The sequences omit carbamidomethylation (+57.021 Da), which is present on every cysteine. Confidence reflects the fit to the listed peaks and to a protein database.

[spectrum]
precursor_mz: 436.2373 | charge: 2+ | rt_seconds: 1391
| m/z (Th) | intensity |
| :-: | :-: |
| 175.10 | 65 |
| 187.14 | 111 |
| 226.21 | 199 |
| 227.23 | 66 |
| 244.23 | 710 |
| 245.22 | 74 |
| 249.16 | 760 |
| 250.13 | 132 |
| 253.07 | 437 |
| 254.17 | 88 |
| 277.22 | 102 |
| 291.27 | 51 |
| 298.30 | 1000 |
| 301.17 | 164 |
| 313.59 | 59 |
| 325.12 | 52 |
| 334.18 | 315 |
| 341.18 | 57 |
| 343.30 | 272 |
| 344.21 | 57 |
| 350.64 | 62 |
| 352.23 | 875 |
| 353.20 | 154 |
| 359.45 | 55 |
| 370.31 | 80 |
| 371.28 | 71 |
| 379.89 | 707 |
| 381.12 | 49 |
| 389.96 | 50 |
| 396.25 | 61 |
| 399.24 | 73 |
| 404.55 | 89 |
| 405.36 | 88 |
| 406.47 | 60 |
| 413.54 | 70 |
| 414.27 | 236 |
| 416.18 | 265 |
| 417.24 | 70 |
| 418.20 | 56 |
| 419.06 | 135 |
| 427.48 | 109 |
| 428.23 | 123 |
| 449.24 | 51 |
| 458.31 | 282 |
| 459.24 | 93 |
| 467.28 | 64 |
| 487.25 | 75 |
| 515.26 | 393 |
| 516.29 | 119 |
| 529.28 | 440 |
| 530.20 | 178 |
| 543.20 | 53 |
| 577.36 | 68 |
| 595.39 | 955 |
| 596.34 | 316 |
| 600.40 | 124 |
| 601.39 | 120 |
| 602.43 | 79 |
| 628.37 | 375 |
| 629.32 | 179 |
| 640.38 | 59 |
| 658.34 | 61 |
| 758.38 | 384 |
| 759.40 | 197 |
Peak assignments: 226.21 -> y2-H2O, 244.23 -> y2, 249.16 -> a2, 277.22 -> b2, 298.30 -> y5 2+, 343.30 -> y3, 379.89 -> y6 2+, 396.25 -> b3-H2O, 414.27 -> b3, 427.48 -> precursor-H2O 2+, 458.31 -> y4, 459.24 -> y4 isotope, 529.28 -> b4, 530.20 -> b4 isotope, 577.36 -> y5-H2O, 595.39 -> y5, 596.34 -> y5 isotope, 600.40 -> a5, 628.37 -> b5, 629.32 -> b5 isotope, 758.38 -> y6, 759.40 -> y6 isotope
Proposed sequence: LYHDVPK
Probability correct: 0.99
PTMs: none
Calculated mass: 870.4600 Da
Mass error: +0.1 ppm
Share of listed intensity explained: 60%
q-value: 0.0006
Measured neutral mass: 870.460 Da

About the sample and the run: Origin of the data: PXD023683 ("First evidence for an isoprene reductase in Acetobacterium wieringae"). Pooled cell aggregates bead-beaten, 30 kDa filter washed, FASP with DTT/iodoacetamide and trypsin; nanoLC C18 30 min gradient, Orbitrap Fusion Lumos positive ESI data-dependent acquisition, label-free. Proteins were cut into peptides with trypsin. Instrument = Orbitrap Fusion Lumos; fragmentation = HCD. Expect fragment mass errors of up to 0.5 m/z.